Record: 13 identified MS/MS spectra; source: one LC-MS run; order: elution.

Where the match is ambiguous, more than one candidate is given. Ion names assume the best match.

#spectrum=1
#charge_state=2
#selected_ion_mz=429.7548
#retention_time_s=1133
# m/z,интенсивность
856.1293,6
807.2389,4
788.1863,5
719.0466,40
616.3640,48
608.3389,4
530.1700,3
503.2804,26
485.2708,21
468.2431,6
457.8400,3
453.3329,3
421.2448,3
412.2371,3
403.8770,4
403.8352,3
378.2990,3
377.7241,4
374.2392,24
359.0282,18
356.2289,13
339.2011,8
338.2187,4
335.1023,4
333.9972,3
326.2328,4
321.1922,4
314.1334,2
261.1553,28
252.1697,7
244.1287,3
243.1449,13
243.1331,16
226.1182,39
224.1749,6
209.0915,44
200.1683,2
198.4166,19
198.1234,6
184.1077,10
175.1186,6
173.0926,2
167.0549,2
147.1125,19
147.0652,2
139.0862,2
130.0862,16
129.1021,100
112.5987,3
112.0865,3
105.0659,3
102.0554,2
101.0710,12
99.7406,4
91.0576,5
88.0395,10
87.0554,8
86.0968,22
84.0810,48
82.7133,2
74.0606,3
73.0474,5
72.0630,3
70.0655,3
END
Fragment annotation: 84.0810 = Imm-K-NH3 | 86.0968 = Imm-L/I | 87.0554 = a1 | 102.0554 = Imm-E | 129.1021 = y1-H2O | 130.0862 = y1-NH3 | 147.1125 = y1 | 226.1182 = b2-NH3 | 243.1449 = b2 | 244.1287 = y2-NH3 | 261.1553 = y2 | 338.2187 = b3-H2O | 339.2011 = b3-NH3 | 356.2289 = b3 | 374.2392 = y3 | 421.2448 = prec-NH3++ | 468.2431 = b4-NH3 | 485.2708 = b4 | 503.2804 = y4 | 616.3640 = y5
Assignment: NKIEINK 99%
Chemical formula: C37H67N11O12; Error: -2.3 ppm; Taxon: Schistosoma mansoni; Order not fixed by the main ion series: N1-K2

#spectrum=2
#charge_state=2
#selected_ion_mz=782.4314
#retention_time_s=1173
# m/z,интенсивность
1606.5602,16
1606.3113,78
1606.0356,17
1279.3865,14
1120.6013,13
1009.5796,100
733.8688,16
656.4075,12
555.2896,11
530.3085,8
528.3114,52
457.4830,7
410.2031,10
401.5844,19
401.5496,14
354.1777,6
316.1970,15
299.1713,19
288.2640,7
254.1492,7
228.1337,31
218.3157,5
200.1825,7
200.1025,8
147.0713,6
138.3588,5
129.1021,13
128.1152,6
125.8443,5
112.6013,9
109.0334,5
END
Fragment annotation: 129.1021 = y1-H2O | 200.1025 = int(AQ) | 228.1337 = b2 | 299.1713 = b3 | 354.1777 = int(QQP) | 410.2031 = b4-NH3 | 528.3114 = y5 | 555.2896 = b5 | 656.4075 = y6 | 1009.5796 = y9 | 1120.6013 = y10-NH3
Assignment: LNAQQPQQKPVNAK 90%
Chemical formula: C67H114N22O21; Error: -3.0 ppm; Order not fixed by the main ion series: L1-N2, P6-Q8, P10-K14

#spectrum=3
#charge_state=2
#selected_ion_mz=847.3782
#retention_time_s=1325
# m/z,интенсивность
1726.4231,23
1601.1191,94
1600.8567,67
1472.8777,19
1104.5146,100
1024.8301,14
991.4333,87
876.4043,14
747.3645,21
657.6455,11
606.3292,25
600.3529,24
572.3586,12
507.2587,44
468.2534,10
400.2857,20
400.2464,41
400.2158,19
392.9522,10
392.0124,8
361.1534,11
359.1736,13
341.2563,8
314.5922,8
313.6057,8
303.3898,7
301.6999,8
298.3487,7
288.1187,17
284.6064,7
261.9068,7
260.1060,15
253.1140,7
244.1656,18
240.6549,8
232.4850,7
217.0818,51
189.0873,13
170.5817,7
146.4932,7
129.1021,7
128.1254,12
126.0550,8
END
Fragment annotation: 129.1021 = y1-H2O | 189.0873 = a2 | 217.0818 = b2 | 244.1656 = y2 | 288.1187 = b3 | 400.2158 = y4-H2O | 747.3645 = y7 | 876.4043 = y8 | 991.4333 = y9 | 1104.5146 = y10
Assignment: SEASSQIDENQSSSPK 90%
Chemical formula: C66H108N20O32; Error: -1.2 ppm; Taxon: Schistosoma mansoni; Order not fixed by the main ion series: S1-E2, S4-Q6, N10-S14, P15-K16

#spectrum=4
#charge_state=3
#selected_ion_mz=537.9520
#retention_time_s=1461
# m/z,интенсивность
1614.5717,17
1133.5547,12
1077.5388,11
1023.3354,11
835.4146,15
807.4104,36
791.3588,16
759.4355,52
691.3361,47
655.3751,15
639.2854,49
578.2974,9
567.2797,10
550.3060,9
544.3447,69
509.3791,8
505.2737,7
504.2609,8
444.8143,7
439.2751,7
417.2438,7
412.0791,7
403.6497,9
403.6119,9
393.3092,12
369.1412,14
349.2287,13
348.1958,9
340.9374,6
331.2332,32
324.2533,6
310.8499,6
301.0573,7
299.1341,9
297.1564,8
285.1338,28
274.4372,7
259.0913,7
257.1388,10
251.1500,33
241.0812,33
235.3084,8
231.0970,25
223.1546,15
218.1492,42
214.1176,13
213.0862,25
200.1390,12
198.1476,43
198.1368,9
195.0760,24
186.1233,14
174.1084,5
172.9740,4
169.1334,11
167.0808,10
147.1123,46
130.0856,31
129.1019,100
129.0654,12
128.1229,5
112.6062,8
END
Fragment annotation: 129.1019 = y1-H2O | 130.0856 = y1-NH3 | 147.1123 = y1 | 200.1390 = y2-H2O | 214.1176 = int(GGV) | 218.1492 = y2 | 231.0970 = a2 | 241.0812 = b2-H2O | 259.0913 = b2 | 331.2332 = y3 | 369.1412 = b3-H2O | 544.3447 = y6 | 639.2854 = b5-H2O | 655.3751 = y7-NH3 | 759.4355 = y8
Assignment: EEQNRPVSQGGVIAK 90%
Chemical formula: C67H114N22O24; Error: -2.1 ppm; Taxon: Schistosoma mansoni; Order not fixed by the main ion series: Q3-V7, S8-Q9, G10-V12

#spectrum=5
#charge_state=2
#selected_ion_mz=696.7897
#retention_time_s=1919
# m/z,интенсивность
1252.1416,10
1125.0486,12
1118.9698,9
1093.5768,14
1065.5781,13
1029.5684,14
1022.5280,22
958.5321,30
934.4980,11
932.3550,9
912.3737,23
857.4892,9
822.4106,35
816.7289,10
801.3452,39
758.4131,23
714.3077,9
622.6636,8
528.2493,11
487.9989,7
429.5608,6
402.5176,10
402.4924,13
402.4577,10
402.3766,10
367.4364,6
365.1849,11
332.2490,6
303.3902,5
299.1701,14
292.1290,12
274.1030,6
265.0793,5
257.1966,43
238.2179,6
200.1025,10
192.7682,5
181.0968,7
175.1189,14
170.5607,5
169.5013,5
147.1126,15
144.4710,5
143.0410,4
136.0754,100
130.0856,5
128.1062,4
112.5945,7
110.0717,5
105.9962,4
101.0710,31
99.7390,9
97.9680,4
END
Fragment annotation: 101.0710 = Imm-Q | 130.0856 = y1-NH3 | 136.0754 = Imm-Y | 147.1126 = y1 | 274.1030 = int(SAD) | 365.1849 = y3 | 528.2493 = y4 | 714.3077 = y6 | 801.3452 = y7 | 912.3737 = y8-NH3
Assignment: GDYQQSADYSMK 90%
Chemical formula: C58H85N15O23S; Error: -1.1 ppm; Taxon: Schistosoma mansoni; Order not fixed by the main ion series: G1-Q5, A7-D8, S10-M11

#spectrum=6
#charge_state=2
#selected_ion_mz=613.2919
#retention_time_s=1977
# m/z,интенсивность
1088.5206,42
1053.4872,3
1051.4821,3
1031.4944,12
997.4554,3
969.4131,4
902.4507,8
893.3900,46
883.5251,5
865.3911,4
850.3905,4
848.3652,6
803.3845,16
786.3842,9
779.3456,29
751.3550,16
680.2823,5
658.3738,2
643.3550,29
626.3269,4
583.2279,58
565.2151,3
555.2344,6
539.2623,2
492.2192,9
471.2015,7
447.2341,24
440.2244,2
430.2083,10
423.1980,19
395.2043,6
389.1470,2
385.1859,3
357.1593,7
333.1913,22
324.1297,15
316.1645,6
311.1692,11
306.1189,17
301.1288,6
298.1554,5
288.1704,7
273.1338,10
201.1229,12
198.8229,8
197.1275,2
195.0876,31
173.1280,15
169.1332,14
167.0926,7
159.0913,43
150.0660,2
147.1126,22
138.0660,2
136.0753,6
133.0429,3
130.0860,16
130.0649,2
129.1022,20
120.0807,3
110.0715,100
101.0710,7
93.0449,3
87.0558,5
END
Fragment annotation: 87.0558 = Imm-N | 110.0715 = Imm-H | 129.1022 = y1-H2O | 130.0860 = y1-NH3 | 133.0429 = Imm-C(cam) | 147.1126 = y1 | 159.0913 = Imm-W | 167.0926 = a2 | 169.1332 = int(PV-CO) | 195.0876 = b2 | 197.1275 = int(PV) | 273.1338 = int(NW-CO) | 301.1288 = int(NW) | 306.1189 = b3-H2O | 311.1692 = int(PVN) | 316.1645 = y2-NH3 | 324.1297 = b3 | 333.1913 = y2 | 357.1593 = int(VC[Carbamidomethyl]P) | 389.1470 = int(EVC[Carbamidomethyl]) | 395.2043 = a4 | 423.1980 = b4 | 430.2083 = y3-NH3 | 447.2341 = y3 | 471.2015 = int(C[Carbamidomethyl]PVN) | 555.2344 = a5 | 565.2151 = b5-H2O | 583.2279 = b5 | 626.3269 = y5-NH3 | 643.3550 = y5 | 680.2823 = b6 | 751.3550 = a7 | 779.3456 = b7 | 803.3845 = y6 | 865.3911 = a8 | 893.3900 = b8 | 902.4507 = y7 | 1031.4944 = y8 | 1088.5206 = y9
Assignment: HGEVC[Carbamidomethyl]PVNWK 99%
Chemical formula: C54H80N16O15S; Error: -1.4 ppm; Order not fixed by the main ion series: none

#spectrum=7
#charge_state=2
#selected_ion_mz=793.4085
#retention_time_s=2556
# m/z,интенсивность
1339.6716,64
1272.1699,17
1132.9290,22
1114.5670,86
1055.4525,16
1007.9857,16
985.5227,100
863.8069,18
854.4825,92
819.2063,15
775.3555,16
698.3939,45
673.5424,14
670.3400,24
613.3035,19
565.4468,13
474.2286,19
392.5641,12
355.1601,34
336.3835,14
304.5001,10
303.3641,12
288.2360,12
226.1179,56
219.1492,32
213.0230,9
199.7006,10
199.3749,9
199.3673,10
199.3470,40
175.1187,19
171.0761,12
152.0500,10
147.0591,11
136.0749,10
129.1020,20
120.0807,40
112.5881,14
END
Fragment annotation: 120.0807 = Imm-F | 175.1187 = y1 | 219.1492 = a2 | 226.1179 = int(PQ) | 355.1601 = int(PQE) | 613.3035 = b11++ | 670.3400 = y12++ | 698.3939 = y6 | 854.4825 = y8 | 985.5227 = y9 | 1114.5670 = y10 | 1339.6716 = y12
Assignment: FVPQEMGVHTVSVR 99%
Chemical formula: C70H112N20O20S; Error: -3.7 ppm; Order not fixed by the main ion series: F1-V2, P3-Q4, G7-V8, H9-V11, S12-V13

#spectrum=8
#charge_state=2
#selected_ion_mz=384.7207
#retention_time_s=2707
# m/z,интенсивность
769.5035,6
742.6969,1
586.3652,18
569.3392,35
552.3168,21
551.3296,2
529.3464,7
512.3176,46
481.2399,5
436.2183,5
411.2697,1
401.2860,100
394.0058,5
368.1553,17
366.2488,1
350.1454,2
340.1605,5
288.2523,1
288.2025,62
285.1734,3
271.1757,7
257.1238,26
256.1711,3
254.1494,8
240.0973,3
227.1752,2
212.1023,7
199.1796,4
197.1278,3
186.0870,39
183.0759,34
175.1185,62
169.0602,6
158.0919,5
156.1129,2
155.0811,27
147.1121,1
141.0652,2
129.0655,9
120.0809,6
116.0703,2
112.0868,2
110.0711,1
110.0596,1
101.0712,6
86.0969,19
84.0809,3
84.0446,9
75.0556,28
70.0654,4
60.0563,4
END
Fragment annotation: 84.0446 = a1 | 86.0969 = Imm-L/I | 101.0712 = Imm-Q | 112.0868 = Imm-R-NH3 | 129.0655 = int(AG) | 155.0811 = a2 | 158.0919 = y1-NH3 | 175.1185 = y1 | 183.0759 = b2 | 186.0870 = int(GQ) | 199.1796 = int(LL-CO) | 212.1023 = a3 | 227.1752 = int(LL) | 240.0973 = b3 | 257.1238 = int(AGQ) | 271.1757 = y2-NH3 | 285.1734 = y5-NH3++ | 288.2025 = y2 | 340.1605 = a4 | 350.1454 = b4-H2O | 368.1553 = b4 | 401.2860 = y3 | 481.2399 = b5 | 512.3176 = y4-NH3 | 529.3464 = y4 | 569.3392 = y5-NH3 | 586.3652 = y5
Assignment: [Gln->pyro-Glu]-QAGQLLR 99%
Chemical formula: C33H57N11O10; Error: -2.8 ppm; Taxon: Schistosoma mansoni; Order not fixed by the main ion series: Q1-A2

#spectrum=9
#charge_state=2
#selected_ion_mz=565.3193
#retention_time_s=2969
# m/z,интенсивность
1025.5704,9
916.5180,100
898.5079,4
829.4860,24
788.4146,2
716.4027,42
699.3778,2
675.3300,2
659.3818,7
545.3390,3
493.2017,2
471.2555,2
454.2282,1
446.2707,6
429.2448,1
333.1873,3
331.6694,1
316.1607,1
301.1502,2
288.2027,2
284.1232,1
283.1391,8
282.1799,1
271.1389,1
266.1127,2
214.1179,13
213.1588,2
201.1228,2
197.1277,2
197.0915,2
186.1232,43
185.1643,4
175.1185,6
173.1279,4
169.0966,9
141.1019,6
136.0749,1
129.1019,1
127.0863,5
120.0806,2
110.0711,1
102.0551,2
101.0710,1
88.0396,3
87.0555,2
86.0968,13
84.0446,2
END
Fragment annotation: 86.0968 = Imm-L/I | 87.0555 = a1 | 173.1279 = int(SL-CO) | 175.1185 = y1 | 185.1643 = int(VL-CO) | 186.1232 = a2 | 197.0915 = b2-NH3 | 201.1228 = int(SL) | 213.1588 = int(VL) | 214.1179 = b2 | 271.1389 = int(GNV) | 283.1391 = b3-H2O | 284.1232 = b3-NH3 | 301.1502 = b3 | 316.1607 = y3-NH3 | 333.1873 = y3 | 429.2448 = y4-NH3 | 446.2707 = y4 | 454.2282 = b5-NH3 | 471.2555 = b5 | 545.3390 = y5 | 659.3818 = y6 | 699.3778 = y7-NH3 | 716.4027 = y7 | 829.4860 = y8 | 898.5079 = y9-H2O | 916.5180 = y9
Assignment: NVSLGNVLSAR 99%
Chemical formula: C47H84N16O16; Error: -0.9 ppm; Taxon: Schistosoma mansoni; Order not fixed by the main ion series: N1-V2, S9-A10

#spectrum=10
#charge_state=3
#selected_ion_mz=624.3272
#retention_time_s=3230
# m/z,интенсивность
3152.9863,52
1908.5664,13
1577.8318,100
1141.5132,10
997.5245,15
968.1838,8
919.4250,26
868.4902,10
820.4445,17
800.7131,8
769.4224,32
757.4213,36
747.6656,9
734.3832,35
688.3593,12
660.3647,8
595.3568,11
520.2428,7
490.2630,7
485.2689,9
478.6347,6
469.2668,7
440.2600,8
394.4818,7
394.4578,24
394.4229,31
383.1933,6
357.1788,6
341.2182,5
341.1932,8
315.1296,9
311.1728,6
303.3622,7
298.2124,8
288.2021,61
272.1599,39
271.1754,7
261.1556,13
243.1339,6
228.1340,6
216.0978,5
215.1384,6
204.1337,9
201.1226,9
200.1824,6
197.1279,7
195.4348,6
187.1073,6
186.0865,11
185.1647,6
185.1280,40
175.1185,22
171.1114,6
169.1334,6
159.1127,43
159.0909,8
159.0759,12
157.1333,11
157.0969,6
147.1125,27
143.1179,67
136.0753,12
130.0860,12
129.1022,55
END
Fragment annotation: 129.1022 = y1-H2O | 130.0860 = y1-NH3 | 147.1125 = y1 | 157.1333 = a2 | 185.1280 = b2 | 261.1556 = y2 | 298.2124 = b3 | 485.2689 = y4-NH3 | 688.3593 = y6 | 919.4250 = y8
Assignment: IAIVGSGPSGLAC[Carbamidomethyl]ADQLNK 90%
Chemical formula: C79H135N23O27S; Error: -1.1 ppm; Order not fixed by the main ion series: I1-A2, V4-L11, A12-C13, A14-L17

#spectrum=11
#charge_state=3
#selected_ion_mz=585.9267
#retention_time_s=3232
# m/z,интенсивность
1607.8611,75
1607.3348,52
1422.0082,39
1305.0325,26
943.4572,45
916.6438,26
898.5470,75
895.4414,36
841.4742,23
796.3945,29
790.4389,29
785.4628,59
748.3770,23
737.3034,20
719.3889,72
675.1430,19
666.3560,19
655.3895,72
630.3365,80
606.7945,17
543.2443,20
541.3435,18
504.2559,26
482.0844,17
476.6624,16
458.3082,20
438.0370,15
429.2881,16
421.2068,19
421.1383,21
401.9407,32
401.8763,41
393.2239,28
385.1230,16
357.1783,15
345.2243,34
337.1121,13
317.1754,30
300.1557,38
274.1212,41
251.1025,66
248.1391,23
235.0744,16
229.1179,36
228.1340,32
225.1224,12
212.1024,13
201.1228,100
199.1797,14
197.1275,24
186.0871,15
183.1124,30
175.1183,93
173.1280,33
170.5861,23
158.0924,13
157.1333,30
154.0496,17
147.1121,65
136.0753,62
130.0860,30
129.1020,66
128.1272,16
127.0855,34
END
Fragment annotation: 158.0924 = y1-NH3 | 175.1183 = y1 | 235.0744 = b2 | 345.2243 = y3 | 421.1383 = b4 | 458.3082 = y4 | 541.3435 = y5-CH4SO | 655.3895 = y6-CH4SO | 719.3889 = y6
Assignment: SM[Oxidation]GEIDDC[Carbamidomethyl]INM[Oxidation]LAVR 90%
Chemical formula: C69H118N20O27S3; Error: -3.1 ppm; Taxon: Schistosoma mansoni; Order not fixed by the main ion series: S1-M2, G3-E4, I5-I9, N10-M11, A13-V14

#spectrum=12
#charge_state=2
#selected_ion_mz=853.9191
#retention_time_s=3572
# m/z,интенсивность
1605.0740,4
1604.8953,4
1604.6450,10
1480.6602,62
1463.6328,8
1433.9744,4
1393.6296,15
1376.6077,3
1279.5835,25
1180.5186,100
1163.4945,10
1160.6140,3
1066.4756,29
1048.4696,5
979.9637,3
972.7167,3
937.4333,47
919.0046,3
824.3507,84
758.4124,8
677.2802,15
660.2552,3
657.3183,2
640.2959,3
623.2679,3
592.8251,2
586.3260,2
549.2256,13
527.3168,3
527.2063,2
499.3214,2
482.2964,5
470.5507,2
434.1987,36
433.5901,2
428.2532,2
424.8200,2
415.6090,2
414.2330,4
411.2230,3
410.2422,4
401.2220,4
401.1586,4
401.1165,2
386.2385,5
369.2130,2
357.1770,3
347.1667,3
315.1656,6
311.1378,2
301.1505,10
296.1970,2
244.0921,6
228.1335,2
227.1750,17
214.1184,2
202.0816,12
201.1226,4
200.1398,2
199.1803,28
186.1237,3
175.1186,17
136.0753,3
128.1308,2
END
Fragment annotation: 175.1186 = y1 | 186.1237 = int(NV-CO) | 199.1803 = a2 | 201.1226 = int(LS) | 202.0816 = int(SN) | 214.1184 = int(NV) | 227.1750 = b2 | 244.0921 = int(NE) | 296.1970 = b3-H2O | 301.1505 = int(SNV) | 315.1656 = int(LSN) | 347.1667 = y3 | 357.1770 = int(NEI) | 410.2422 = b4-H2O | 411.2230 = b4-NH3 | 414.2330 = int(LSNV) | 428.2532 = b4 | 434.1987 = y4 | 499.3214 = a5 | 527.3168 = b5 | 549.2256 = y5 | 640.2959 = y11++ | 660.2552 = y6-NH3 | 677.2802 = y6 | 824.3507 = y7 | 937.4333 = y8 | 1048.4696 = y9-H2O | 1066.4756 = y9 | 1163.4945 = y10-NH3 | 1180.5186 = y10 | 1279.5835 = y11 | 1376.6077 = y12-NH3 | 1393.6296 = y12 | 1463.6328 = y13-NH3 | 1480.6602 = y13
Assignment: ILSNVNEIFQDSGDR 99%
Chemical formula: C72H115N21O27; Error: -2.0 ppm; Order not fixed by the main ion series: G13-D14

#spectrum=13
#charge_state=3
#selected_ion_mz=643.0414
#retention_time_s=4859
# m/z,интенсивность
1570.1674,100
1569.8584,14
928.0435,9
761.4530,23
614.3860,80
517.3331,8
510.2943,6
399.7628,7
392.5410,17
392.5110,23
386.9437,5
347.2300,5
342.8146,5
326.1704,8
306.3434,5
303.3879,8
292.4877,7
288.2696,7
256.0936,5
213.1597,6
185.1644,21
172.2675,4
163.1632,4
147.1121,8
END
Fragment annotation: 147.1121 = y1 | 185.1644 = a2 | 213.1597 = b2 | 326.1704 = int(PDI) | 347.2300 = y3 | 510.2943 = int(PDIAL) | 517.3331 = y5 | 614.3860 = y6 | 761.4530 = y7
Assignment: LVETLTPDIALFPAVSLK 90%
Chemical formula: C91H151N19O26; Error: -2.8 ppm; Order not fixed by the main ion series: L1-V2, E3-L11, A14-V15, S16-L17

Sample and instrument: Taxonomy: Schistosoma mansoni. Proteins were subjected to digestion with trypsin. The data come from Q Exactive HF.